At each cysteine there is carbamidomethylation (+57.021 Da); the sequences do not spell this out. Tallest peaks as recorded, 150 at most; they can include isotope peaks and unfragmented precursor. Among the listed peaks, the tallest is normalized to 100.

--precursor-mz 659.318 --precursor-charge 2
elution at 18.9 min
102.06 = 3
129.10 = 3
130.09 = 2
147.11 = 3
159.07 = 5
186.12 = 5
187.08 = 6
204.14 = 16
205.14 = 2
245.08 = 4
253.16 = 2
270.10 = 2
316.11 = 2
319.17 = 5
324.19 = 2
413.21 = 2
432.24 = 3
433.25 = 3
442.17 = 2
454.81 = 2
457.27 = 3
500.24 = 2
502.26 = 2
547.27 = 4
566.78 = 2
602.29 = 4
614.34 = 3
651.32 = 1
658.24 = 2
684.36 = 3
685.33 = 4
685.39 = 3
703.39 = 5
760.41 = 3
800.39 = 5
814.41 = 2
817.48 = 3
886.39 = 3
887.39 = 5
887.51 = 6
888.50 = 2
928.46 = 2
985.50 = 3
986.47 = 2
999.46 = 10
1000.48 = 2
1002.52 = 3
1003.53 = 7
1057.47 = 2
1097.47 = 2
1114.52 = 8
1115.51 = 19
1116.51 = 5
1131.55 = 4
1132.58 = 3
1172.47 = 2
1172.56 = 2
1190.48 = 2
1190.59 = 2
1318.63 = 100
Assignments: y1 (147.11) | y2 (204.14) | y3 (319.17) | y4 (432.24) | y5 (547.27) | y8 (887.51) | y9 (1002.52) | y10 (1131.55) | b3 (316.11) | b8 (886.39) | b9 (999.46) | b9^2+ (500.24) | b10 (1114.52) | y1-H2O (129.10) | y2-H2O (186.12) | y9-NH3 (985.50) | b10-NH3 (1097.47) | a2 (159.07) | y8 isotope (888.50)
Best hit: DAEDALRDLDGK (confidence 0.50); alternatively DAEDAIRDLDGK (confidence 0.50)
Mass alone cannot separate the I and L versions.
Observed mass: 1316.621 Da

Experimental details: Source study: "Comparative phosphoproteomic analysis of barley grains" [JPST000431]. Protease for the digest: trypsin. MS/MS acquired on TripleTOF 5600.